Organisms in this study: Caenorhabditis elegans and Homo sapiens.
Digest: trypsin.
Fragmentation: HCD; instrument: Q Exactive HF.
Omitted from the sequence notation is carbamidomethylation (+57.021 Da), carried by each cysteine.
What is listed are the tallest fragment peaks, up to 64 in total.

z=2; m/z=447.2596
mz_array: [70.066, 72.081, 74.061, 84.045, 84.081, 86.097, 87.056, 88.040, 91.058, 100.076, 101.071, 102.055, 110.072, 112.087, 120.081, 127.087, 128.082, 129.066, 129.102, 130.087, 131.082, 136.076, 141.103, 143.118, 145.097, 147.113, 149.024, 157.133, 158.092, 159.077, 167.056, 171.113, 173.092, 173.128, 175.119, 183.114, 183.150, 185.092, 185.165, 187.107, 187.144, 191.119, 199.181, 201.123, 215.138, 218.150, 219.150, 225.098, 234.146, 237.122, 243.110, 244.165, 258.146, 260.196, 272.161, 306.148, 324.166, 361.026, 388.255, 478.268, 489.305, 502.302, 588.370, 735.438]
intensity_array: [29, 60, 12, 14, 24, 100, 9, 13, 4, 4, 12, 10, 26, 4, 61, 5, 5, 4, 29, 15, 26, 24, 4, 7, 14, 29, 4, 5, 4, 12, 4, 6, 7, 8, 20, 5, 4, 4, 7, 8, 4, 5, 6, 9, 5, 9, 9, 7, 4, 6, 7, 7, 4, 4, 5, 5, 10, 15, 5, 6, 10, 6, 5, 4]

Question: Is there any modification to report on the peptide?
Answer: Nope.

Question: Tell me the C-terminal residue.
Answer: Lysine, K.

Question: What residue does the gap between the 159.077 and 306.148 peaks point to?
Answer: Delta = 147.071; match: phenylalanine (F) (residue mass 147.068).

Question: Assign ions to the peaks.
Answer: 147.11: y1, 218.15: y2, 388.26: y4, 489.31: y5, 588.37: y6, 735.44: y7, 159.08: b2, 306.15: b3, 129.10: y1-H2O, 130.09: y1-NH3, 201.12: y2-NH3, 131.08: a2, 143.12: GI-CO internal, 171.11: GI internal, 258.15: VTG internal, 272.16: TGI internal, 72.08: Imm-V, 74.06: Imm-T, 84.08: Imm-K-NH3, 86.10: Imm-L/I, 120.08: Imm-F

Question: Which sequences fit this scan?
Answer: SAFVTGIAK [99%]

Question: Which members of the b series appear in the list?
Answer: b2 and b3.

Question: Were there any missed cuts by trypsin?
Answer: No, none.